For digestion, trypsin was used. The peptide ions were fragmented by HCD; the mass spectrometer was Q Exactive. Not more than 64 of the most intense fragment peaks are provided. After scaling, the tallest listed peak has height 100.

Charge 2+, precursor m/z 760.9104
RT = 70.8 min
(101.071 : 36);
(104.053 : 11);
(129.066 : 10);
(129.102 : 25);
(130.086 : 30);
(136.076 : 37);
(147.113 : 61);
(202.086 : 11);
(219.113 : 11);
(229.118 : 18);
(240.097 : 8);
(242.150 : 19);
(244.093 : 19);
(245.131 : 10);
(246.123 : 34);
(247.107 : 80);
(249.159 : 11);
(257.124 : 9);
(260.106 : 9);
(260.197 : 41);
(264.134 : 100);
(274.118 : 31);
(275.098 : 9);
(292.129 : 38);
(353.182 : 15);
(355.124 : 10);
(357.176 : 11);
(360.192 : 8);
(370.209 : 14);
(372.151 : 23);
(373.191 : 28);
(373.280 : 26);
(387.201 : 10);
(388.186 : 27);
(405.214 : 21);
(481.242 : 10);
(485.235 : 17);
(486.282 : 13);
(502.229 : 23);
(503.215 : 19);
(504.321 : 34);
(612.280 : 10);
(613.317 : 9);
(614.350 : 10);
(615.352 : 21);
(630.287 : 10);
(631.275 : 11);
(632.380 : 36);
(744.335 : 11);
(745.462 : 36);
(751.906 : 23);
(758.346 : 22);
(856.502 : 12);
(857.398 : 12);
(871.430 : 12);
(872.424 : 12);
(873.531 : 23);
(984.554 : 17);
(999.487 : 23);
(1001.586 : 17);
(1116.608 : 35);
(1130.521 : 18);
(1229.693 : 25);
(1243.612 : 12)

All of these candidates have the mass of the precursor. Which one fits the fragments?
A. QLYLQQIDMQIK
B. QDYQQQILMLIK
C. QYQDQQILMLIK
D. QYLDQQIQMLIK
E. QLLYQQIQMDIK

D
The b and y ions that match come to 5 for A, 5 for B, 7 for C, 13 for D and 3 for E.

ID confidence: near certain, 99%
Interpreted peaks: 101.071 a1+, 104.053 Imm-M, 129.102 y1-H2O+, 130.086 y1-NH3+, 136.076 Imm-Y, 147.113 y1+, 229.118 internal LD, 242.150 internal QI, 244.093 internal DQ, 245.131 internal ML, 257.124 internal QQ, 260.106 internal QM, 260.197 y2+, 264.134 a2+, 274.118 b2-H2O+, 292.129 b2+, 357.176 internal LDQ, 370.209 internal QQI, 372.151 internal DQQ, 373.191 internal IQM, 373.280 y3+, 387.201 b3-H2O+, 388.186 b3-NH3+, 405.214 b3+, 485.235 internal LDQQ, 502.229 b4-H2O+, 503.215 b4-NH3+, 504.321 y4+, 615.352 y10++, 630.287 b5-H2O+, 631.275 b5-NH3+, 632.380 y5+, 745.462 y6+, 751.906 p-H2O++, 758.346 b6-H2O+, 856.502 y7-NH3+, 871.430 b7-H2O+, 873.531 y7+, 984.554 y8-NH3+, 999.487 b8-H2O+, 1001.586 y8+, 1116.608 y9+, 1130.521 b9-H2O+, 1229.693 y10+, 1243.612 b10-H2O+